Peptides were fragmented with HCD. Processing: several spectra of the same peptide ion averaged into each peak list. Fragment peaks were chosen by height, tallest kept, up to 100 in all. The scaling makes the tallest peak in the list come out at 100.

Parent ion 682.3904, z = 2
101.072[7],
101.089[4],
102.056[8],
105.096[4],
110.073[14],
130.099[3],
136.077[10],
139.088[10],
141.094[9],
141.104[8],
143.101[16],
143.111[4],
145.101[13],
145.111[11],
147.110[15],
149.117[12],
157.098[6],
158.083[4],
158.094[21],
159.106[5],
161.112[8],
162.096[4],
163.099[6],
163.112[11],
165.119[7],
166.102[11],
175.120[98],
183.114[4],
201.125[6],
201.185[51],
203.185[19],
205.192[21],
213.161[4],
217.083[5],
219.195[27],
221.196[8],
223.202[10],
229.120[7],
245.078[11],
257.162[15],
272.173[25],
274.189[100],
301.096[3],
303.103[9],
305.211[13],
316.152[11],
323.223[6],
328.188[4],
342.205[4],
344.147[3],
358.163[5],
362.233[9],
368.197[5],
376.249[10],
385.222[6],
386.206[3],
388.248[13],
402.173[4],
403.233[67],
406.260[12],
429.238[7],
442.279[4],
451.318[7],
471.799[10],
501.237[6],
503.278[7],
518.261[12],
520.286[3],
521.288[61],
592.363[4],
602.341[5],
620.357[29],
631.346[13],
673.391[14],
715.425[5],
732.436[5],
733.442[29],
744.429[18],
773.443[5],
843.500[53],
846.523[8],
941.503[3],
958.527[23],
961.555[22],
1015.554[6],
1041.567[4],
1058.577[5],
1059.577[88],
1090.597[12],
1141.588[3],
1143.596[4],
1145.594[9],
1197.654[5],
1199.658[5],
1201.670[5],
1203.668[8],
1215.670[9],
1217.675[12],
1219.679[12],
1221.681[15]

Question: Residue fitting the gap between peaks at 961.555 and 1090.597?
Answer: gap=129.042; residue=glutamate (E); residue mass=129.043

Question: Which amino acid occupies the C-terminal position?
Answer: Arginine (R)

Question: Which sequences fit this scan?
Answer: {"(+304.21)-TDVLIDEVR": 0.99}

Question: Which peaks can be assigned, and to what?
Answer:
  175.120 y1
  274.189 y2
  403.233 y3
  518.261 y4
  631.346 y5
  744.429 y6
  843.500 y7
  958.527 y8
  406.260 b1
  521.288 b2
  620.357 b3
  733.442 b4
  846.523 b5
  961.555 b6
  1090.597 b7
  158.094 y1-NH3
  257.162 y2-NH3
  385.222 y3-H2O
  386.206 y3-NH3
  501.237 y4-NH3
  941.503 y8-NH3
  503.278 b2-H2O
  602.341 b3-H2O
  715.425 b4-H2O
  592.363 a3
  673.391 p-H2O++
  201.125 ID-CO internal
  213.161 VL internal
  217.083 DE-CO internal
  229.120 ID internal
  245.078 DE internal
  328.188 DVL internal
  342.205 LID internal
  344.147 DEV internal
  358.163 IDE internal
  102.056 immonium E
  305.211 intact tag

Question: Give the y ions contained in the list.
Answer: y1, y2, y3, y4, y5, y6, y7 and y8.